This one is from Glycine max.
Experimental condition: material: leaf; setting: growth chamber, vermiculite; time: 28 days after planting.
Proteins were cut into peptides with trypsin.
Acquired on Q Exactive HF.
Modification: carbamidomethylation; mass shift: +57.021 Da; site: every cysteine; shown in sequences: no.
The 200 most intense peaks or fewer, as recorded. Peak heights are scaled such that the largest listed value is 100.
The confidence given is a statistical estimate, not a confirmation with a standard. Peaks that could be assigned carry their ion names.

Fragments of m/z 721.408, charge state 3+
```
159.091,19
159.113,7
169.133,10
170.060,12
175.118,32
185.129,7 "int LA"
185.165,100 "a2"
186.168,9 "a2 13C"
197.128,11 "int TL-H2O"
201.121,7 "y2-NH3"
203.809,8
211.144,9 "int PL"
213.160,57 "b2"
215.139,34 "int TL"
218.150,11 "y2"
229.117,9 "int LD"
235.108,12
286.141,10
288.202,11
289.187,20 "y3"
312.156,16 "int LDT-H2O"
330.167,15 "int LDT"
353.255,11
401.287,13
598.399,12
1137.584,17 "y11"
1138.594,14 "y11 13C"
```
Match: LVLDTLASVLHSDAEPLVAAK [0.90]
Molecular formula: C97H164N24O31
Share of listed intensity explained: 68%